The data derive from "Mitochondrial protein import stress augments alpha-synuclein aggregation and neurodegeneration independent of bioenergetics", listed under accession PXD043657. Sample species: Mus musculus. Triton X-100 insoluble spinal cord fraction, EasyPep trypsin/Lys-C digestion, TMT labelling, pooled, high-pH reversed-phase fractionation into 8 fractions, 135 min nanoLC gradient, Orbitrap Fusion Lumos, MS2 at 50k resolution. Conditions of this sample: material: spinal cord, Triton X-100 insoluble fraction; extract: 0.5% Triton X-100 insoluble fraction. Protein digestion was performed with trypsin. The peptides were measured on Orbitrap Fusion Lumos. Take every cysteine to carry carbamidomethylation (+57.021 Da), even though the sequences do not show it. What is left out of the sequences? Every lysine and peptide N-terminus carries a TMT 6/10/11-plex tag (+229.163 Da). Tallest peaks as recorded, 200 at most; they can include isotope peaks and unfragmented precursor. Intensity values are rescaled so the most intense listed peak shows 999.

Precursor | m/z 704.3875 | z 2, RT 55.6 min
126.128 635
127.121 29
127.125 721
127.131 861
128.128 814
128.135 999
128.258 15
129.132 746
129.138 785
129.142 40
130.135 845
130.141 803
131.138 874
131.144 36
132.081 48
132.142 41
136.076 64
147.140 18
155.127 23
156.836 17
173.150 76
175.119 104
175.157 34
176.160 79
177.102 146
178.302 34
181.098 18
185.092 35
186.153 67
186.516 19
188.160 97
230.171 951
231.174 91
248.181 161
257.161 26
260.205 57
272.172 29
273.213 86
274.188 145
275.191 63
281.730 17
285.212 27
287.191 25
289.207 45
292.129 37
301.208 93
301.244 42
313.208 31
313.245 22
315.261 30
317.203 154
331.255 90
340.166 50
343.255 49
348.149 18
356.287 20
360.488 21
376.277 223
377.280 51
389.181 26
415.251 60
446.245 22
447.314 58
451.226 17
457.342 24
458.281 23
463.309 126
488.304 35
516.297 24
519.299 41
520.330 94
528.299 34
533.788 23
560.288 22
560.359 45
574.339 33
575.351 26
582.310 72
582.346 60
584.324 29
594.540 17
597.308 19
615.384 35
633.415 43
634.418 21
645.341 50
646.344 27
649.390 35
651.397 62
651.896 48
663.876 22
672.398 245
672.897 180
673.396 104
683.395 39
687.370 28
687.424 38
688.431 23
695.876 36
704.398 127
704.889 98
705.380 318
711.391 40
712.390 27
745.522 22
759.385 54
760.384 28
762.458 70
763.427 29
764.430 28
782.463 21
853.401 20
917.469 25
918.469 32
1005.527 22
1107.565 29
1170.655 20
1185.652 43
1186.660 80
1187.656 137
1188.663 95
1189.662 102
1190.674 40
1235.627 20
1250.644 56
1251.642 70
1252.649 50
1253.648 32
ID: ANTENWSK (confidence 99%)
Mods: only the fixed ones
Formula: C56[13C]8H100N14[15N]2O19
Precursor mass error: +3.2 ppm
Matched intensity: 66%
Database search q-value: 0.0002
Taxon: Mus musculus
Stretches of unproven order: none
Peaks accounted for: 126.13 is reporter, 127.12 is reporter, 127.13 is reporter, 127.13 is reporter, 128.13 is reporter, 128.14 is reporter, 129.13 is reporter, 129.14 is reporter, 129.14 is reporter, 130.14 is reporter, 130.14 is reporter, 131.14 is reporter, 131.14 is reporter, 132.14 is reporter iso1, 230.17 is intact tag, 231.17 is intact tag iso1, 273.21 is a1, 301.21 is b1, 376.28 is y1, 377.28 is y1 iso1, 415.25 is b2, 463.31 is y2, 488.30 is a3, 516.30 is b3, 645.34 is b4, 646.34 is b4 iso1, 649.39 is y3, 695.88 is parent-NH3++, 759.39 is b5, 760.38 is b5 iso1, 763.43 is y4, 764.43 is y4 iso1, 1107.57 is y7